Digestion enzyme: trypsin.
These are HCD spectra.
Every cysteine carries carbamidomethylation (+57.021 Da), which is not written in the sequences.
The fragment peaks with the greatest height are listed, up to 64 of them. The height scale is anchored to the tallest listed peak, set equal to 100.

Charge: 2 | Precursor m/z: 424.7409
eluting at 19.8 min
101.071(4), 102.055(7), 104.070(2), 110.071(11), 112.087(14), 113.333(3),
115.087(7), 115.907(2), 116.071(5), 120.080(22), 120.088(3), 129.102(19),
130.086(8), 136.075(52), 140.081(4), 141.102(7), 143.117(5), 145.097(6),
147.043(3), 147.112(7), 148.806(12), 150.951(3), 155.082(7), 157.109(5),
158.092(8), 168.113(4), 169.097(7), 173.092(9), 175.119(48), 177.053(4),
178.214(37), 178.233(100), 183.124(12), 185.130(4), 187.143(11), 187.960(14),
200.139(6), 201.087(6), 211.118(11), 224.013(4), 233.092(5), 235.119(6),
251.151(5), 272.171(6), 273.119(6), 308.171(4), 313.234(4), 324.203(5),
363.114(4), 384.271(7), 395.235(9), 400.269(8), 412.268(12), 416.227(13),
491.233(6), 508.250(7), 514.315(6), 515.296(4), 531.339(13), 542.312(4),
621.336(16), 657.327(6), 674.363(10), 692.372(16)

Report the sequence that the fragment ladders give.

Taking the precursor at m/z 424.7409 with its charge of 2+, we get a neutral mass of 847.467 Da.

y series, read from the C-terminus, beginning at water plus a proton (19.018):
y1 175.119: +156.101 = R
y ion 508.250: +333.131 = a mass that would fit F + W, or M(+15.99) + W
y ion 621.336: +113.086 = L/I
y ion 692.372: +71.036 = A
From the final y ion to the full peptide (MH+): 156.10 = R

From a start of one proton (1.007), the b ions read from the N-terminal end:
b ion 412.268: +411.261 = unidentified residues
b ion 674.363: +262.095 = a mass that would fit D + F, or M + M
Gap from the last b ion to MH+ - H2O: 156.10 = R

From b 412.268, y 508.250 and the neutral mass: 71.04 = A

These steps get as far as RALA[gap 262.095]R, leaving the gaps open. Read L as L or I.

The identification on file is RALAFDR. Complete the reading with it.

262.095 = FD (calculated 262.095)
Its calculated mass is 847.466 Da, and the precursor gives 847.467.

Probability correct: 98%
Peak labels: {"112.087": "immonium R-NH3", "120.080": "immonium F", "157.109": "y1-H2O", "158.092": "y1-NH3", "175.119": "y1", "211.118": "b2-NH3", "273.119": "y2-NH3", "313.234": "a3", "324.203": "b3-NH3", "384.271": "a4", "395.235": "b4-NH3", "412.268": "b4", "416.227": "p-NH3++", "508.250": "y4", "542.312": "b5-NH3", "621.336": "y5", "674.363": "b6", "692.372": "y6"}